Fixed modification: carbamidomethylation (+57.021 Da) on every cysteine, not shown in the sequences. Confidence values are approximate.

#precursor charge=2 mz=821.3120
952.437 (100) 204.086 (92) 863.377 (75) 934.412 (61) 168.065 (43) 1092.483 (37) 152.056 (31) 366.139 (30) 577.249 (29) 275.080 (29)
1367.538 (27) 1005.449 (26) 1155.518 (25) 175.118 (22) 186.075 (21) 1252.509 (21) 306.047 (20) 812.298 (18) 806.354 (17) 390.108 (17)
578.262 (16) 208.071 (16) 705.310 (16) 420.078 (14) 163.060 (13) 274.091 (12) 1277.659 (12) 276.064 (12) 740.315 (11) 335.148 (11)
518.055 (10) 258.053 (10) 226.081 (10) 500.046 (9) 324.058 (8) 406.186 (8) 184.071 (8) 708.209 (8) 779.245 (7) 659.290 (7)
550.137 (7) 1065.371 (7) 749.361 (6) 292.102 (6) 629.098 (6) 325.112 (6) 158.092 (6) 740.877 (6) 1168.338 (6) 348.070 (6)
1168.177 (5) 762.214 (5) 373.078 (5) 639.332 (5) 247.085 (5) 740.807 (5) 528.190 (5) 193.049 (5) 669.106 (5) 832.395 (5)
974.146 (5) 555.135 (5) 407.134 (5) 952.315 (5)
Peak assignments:
ion	m/z
y1	175.118
y2	335.148
y3	406.186
y5	577.249
y6	705.310
y7	806.354
y8	863.377
y9	934.412
y10	1005.449
y11	1092.483
y12	1252.509
y13	1367.538
b2	275.080
b3	390.108
b4	550.137
b6	708.209
b7	779.245
b10	1065.371
y1-NH3	158.092
b2-NH3	258.053
b3-NH3	373.078
b7-NH3	762.214
a2	247.085
p-H2O 2+	812.298
internal CD	276.064
Proposed peptide: NCDCSAAGTQGNACR
Confidence: almost certain, 99%
PTMs: only the fixed ones
Chemical formula: C58H96N24O26S3
Calculated monoisotopic mass: 1640.6090 Da
Explained intensity: 45%
Bond coverage: 12 of 14
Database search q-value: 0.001

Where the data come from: Cleavage enzyme: trypsin. Tandem mass spectra were obtained by HCD.